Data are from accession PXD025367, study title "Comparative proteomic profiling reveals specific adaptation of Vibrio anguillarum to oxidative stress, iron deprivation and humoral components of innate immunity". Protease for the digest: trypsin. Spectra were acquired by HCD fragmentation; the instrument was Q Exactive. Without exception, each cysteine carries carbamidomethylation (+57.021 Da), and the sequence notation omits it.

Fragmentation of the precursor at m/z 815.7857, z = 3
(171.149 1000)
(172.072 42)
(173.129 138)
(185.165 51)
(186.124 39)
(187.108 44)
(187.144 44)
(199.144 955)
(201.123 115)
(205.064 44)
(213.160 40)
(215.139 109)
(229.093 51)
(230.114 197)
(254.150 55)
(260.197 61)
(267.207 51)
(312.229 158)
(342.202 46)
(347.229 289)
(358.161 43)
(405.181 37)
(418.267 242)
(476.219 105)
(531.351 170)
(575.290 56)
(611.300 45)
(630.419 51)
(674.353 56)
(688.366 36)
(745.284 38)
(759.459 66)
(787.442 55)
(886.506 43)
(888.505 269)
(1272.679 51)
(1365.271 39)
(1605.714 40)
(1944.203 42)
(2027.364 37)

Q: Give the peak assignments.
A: {"a2": 171.149, "int(GN)": 172.072, "int(VI-CO)": 185.165, "int(VS)": 187.108, "int(IT-CO)": 187.144, "b2": 199.144, "y4-NH3++": 201.123, "int(GM[Oxidation])": 205.064, "int(VI)": 213.160, "int(IT)": 215.139, "int(NN)": 229.093, "y2": 260.197, "b3": 312.229, "int(EVL)": 342.202, "y3": 347.229, "int(VEE)": 358.161, "y4": 418.267, "y5": 531.351, "y6": 630.419, "b7": 674.353, "y7": 759.459, "b8": 787.442, "b9": 886.506, "y8": 888.505, "y12": 1272.679}

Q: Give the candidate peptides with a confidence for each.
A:
1. VVITGM[Oxidation]GIVSSIGNNVEEVLASLK [99%]

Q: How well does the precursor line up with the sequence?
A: m/z calculated: 815.7805. Resulting error: +6.4 ppm.

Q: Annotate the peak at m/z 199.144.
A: You are looking at b2 at m/z 199.144, which corresponds to the first 2 residues (VV), charge 1+.

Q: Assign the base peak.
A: The annotation at m/z 171.149 is a2, which stands for the first 2 residues (VV), charge 1+, minus CO.